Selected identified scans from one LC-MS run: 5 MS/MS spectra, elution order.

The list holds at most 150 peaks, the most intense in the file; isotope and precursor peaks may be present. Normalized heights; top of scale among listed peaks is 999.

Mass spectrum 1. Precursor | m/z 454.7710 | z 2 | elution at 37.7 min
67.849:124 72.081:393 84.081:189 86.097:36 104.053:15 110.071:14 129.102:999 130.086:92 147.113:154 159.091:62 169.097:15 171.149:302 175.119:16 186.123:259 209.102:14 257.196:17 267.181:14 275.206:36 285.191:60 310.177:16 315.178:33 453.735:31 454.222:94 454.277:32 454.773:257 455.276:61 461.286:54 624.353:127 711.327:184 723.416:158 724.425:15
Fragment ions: {"147.113": "y1 +K", "275.206": "y2 +K", "461.286": "y3 +W", "624.353": "y4 +Y", "723.416": "y5 +V", "186.123": "b2 +GK", "285.191": "b3 +V", "129.102": "y1-H2O", "130.086": "y1-NH3", "169.097": "b2-NH3", "267.181": "b3-H2O", "257.196": "a3", "454.773": "p++", "315.178": "internal-WK", "72.081": "Imm-V", "84.081": "Imm-K-NH3", "159.091": "Imm-W", "455.276": "p++ 13C", "724.425": "y5 13C"}
Sequence: GKVYWKK (near certain)
Chemical formula: C45H69N11O9
Bonds covered: 5 of 6
Protein: DNA gyrase subunit A (gyrA, Q88M08)
Residues: 598-604

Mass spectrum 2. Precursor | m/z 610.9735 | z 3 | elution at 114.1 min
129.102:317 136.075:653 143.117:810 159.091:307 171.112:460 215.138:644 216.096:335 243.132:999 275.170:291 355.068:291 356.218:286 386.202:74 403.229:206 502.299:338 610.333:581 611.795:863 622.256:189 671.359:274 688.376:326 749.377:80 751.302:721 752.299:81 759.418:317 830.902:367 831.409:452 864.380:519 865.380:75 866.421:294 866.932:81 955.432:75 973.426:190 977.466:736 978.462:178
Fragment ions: {"275.170": "y3 +AGK", "403.229": "y4 +Q", "502.299": "y5 +V", "688.376": "y6 +W", "759.418": "y7 +A", "749.377": "y15++", "830.902": "y16++ +Y", "866.421": "y17++ +A", "171.112": "b2 +VA", "973.426": "b10", "129.102": "y1-H2O", "386.202": "y4-NH3", "671.359": "y6-NH3", "955.432": "b10-H2O", "143.117": "a2", "216.096": "internal-SGA", "136.075": "Imm-Y", "159.091": "Imm-W", "831.409": "y16++ 13C"}
Sequence: VAYSGAHDATVAWVQAGK (near certain)
Chemical formula: C82H123N23O25
Bonds covered: 9 of 17
Protein: Phosphonate transport system-binding protein (ptxB, Q88PM6)
Residues: 166-183
Looks chimeric with: LELLEC[Carbamidomethyl]EGTR (2+, m/z 610.30): b2 243.132, b3 356.218, y5 622.256, y6 751.302, y7 864.380, y8 977.466

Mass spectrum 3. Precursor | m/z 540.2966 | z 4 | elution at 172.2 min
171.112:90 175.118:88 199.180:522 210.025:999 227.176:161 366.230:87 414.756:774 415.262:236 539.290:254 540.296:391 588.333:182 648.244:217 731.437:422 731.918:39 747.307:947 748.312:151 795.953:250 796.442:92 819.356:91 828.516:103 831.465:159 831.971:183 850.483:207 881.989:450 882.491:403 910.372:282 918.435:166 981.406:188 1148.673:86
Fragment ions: {"175.118": "y1 +R", "366.230": "y6++", "828.516": "y7 +P", "414.756": "y7++", "819.356": "b7", "918.435": "b8 +V", "540.296": "p++++", "415.262": "y7++ 13C"}
Sequence: AAEERFDVIIADPPAFIKR (very likely)
Chemical formula: C99H156N26O28
Bonds covered: 5 of 18
Protein: Ribosomal RNA large subunit methyltransferase I (rlmI, Q88CQ3)
Residues: 288-306

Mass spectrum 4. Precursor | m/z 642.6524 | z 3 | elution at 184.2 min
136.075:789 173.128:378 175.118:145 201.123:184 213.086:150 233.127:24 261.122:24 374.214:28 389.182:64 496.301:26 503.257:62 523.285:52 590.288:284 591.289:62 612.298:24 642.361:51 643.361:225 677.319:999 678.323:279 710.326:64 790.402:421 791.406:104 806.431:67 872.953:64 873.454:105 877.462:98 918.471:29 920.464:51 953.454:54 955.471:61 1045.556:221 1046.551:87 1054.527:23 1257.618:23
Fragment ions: {"175.118": "y1 +R", "374.214": "y3 +QA", "503.257": "y4 +E", "590.288": "y5 +S", "677.319": "y6 +S", "790.402": "y7 +L", "201.123": "b2 +SL", "612.298": "b6-H2O", "955.471": "b9-H2O", "173.128": "a2", "136.075": "Imm-Y", "591.289": "y5 13C", "678.323": "y6 13C", "791.406": "y7 13C"}
Sequence: SLTEQALETYLSSEQAR (near certain)
Chemical formula: C81H132N22O32
Bonds covered: 7 of 16
Protein: Probable efflux pump outer membrane protein TtgC (ttgC, Q88N32)
Residues: 150-166

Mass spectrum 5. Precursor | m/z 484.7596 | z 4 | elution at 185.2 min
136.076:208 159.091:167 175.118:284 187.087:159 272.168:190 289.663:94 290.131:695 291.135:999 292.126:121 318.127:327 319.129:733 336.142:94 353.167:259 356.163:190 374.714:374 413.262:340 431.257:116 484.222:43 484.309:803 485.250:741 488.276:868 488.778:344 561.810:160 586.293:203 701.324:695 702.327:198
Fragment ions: {"175.118": "y1 +R", "586.293": "y4 +TYF", "701.324": "y5 +D", "289.663": "b5++", "374.714": "b7++ +IG", "431.257": "b8++ +L", "488.276": "b9++ +N", "561.810": "b10++ +F", "136.076": "Imm-Y", "488.778": "b9++ 13C", "702.327": "y5 13C"}
Sequence: VRNHAIGLNFIDTYFR (near certain)
Chemical formula: C89H134N26O23
Bonds covered: 8 of 15
Protein: NADPH:quinone reductase (qor-I, Q88RQ7)
Residues: 33-48

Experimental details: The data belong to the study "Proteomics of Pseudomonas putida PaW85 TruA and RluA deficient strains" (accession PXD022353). Origin (species): Pseudomonas putida KT2440. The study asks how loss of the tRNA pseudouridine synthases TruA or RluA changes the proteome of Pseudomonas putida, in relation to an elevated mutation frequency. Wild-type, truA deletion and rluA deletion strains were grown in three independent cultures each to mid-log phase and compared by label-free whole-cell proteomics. Sample details: strain: PaW85 (KT2440 isogenic); material: whole cells; genotype: wild type; medium: M9 glucose + casamino acids; time: mid-log phase. Proteolysis was carried out with trypsin. Acquisition instrument: LTQ Orbitrap XL.